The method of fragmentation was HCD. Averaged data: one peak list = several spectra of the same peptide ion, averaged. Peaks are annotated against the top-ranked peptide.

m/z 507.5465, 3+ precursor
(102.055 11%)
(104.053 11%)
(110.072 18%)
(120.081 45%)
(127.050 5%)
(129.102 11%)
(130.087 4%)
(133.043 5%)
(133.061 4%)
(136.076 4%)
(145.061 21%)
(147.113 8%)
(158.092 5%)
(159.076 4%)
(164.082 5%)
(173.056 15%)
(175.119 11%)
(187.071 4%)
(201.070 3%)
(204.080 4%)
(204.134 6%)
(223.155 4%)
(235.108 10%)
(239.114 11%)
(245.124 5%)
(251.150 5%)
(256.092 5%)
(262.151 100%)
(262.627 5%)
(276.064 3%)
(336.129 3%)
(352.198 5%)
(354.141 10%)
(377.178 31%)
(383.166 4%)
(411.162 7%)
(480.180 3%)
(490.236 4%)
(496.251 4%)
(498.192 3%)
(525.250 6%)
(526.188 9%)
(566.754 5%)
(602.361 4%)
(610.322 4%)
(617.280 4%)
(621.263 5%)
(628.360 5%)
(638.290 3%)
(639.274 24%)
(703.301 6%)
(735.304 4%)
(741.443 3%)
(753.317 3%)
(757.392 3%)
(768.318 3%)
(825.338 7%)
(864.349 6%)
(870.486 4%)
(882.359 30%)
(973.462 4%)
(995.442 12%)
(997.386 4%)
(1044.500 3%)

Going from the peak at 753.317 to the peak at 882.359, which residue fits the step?
It works out to 129.042, which fits glutamate (E) (residue mass 129.043).

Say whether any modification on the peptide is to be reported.
Modified: yes (deamidation on N1).

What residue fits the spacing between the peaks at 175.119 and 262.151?
The gap amounts to 87.032; the matching residue is serine (S) at residue mass 87.032.

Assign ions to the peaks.
102.06	imm. E
110.07	imm. H
120.08	imm. F
145.06	a2
158.09	y1-NH3
159.08	internal-GE-CO
173.06	b2
175.12	y1
187.07	internal-GE
223.16	internal-HL-CO
239.11	internal-TH
245.12	y2-NH3
251.15	internal-HL
262.15	y2
262.63	y4++
336.13	internal-DTH-H2O
352.20	internal-THL
354.14	internal-DTH
377.18	y3
411.16	internal-GDTH
498.19	a5
526.19	b5
566.75	y10++
617.28	y11++
621.26	b6-H2O
639.27	b6
703.30	y13++
735.30	b8-H2O
753.32	b8
768.32	y6
825.34	y7
864.35	b9-H2O
882.36	b9
995.44	y9
997.39	b10

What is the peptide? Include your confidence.
N(+0.98)GDTHLGGEDFDSR
Posterior probability: 99%

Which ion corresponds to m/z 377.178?
The peak at m/z 377.178 is y3: the last 3 residues (DSR), charge 1+.